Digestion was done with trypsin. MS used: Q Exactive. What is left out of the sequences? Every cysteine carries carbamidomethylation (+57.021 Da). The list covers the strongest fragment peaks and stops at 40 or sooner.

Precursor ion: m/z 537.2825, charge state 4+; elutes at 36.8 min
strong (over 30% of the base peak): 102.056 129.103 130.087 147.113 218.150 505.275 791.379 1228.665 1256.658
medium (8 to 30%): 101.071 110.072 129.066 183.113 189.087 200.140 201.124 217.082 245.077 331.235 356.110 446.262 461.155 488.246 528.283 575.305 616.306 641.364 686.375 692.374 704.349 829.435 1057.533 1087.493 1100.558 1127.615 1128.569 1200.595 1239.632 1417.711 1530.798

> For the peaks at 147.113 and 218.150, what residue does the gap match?
It works out to 71.037, which fits alanine (A) (residue mass 71.037).

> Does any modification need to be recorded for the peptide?
Negative.

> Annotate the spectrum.
147.113 → y1
218.150 → y2
331.235 → y3
446.262 → y4
575.305 → y5
704.349 → y6
791.379 → y7
1417.711 → y12
1530.798 → y13
200.140 → b2
488.246 → b6
616.306 → b7
1127.615 → b11
1256.658 → b12
129.103 → y1-H2O
130.087 → y1-NH3
201.124 → y2-NH3
183.113 → b2-NH3
1239.632 → b12-NH3
1228.665 → a12
129.066 → internal AG
189.087 → internal SE-CO
217.082 → internal SE
245.077 → internal ED
461.155 → internal SEED
528.283 → internal LREE
101.071 → imm. Q
102.056 → imm. E

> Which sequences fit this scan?
- KAGSSGQLLREEVSEEDIAK (confident, 99%)

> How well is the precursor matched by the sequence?
The theoretical value, m/z 537.2801, yields a relative error of +4.4 ppm.

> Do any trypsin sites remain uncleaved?
2: after K1 and R10.

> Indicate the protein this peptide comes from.
Chaperone protein ClpB (clpB, A0AA87TF51, Treponema medium), residues 523 to 542.

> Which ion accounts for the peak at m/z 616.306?
Ion: b7. m/z: 616.306. Corresponds to the first 7 residues (KAGSSGQ), charge 1+.